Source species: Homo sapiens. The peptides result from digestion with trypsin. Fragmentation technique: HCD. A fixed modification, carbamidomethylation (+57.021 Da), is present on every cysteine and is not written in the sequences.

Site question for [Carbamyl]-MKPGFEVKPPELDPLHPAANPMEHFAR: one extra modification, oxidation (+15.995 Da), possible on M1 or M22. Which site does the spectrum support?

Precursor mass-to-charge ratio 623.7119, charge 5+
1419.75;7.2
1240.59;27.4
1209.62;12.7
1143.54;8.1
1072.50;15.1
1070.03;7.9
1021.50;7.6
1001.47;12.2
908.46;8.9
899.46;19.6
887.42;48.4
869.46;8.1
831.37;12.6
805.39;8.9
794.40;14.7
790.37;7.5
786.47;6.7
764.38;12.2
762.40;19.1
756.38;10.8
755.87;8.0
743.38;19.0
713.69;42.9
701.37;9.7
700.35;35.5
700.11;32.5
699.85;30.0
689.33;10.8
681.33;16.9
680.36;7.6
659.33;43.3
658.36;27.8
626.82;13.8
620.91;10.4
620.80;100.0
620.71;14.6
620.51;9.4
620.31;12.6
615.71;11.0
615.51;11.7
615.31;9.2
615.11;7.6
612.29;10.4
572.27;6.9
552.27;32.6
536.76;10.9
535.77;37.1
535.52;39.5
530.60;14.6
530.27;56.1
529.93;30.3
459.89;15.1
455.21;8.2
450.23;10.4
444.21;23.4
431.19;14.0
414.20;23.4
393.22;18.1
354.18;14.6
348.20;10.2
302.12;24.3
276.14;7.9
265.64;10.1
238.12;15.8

The modification is assigned to M1: [Carbamyl]-M[Oxidation]KPGFEVKPPELDPLHPAANPMEHFAR. When tested against y11^2 at 620.80, y19^3 at 713.69 and y7 at 887.42, the placement at M1 holds and the placement at M22 does not.

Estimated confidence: 99%
Fragment matches:
y11^2: 620.80
y7: 887.42
y5: 659.33
y19^3: 713.69
PPELD internal: 552.27
y14^3: 529.93
PGFEVK internal: 658.36
y11: 1240.59
b2-17: 302.12
y7^2: 444.21
y11^3: 414.20
b20^3: 743.38
y3: 393.22
y18^3: 681.33
y12^3: 459.89
y9: 1072.50
y14^2: 794.40
PAAN internal: 354.18
PGFE internal: 431.19
parent-17^5: 620.31
b7-17: 831.37
b13^2: 764.38
y8: 1001.47
y9^2: 536.76
y20^3: 756.38
y12^2: 689.33
y11-17^2: 612.29
PLH internal: 348.20
y4^2: 265.64
parent-17^5 M+1: 620.51
y16^2: 908.46
b4-18: 455.21
y10: 1143.54
b15^2: 869.46
b13-17^2: 755.87
y19^2: 1070.03
y18^2: 1021.50
y6: 790.37
y10^2: 572.27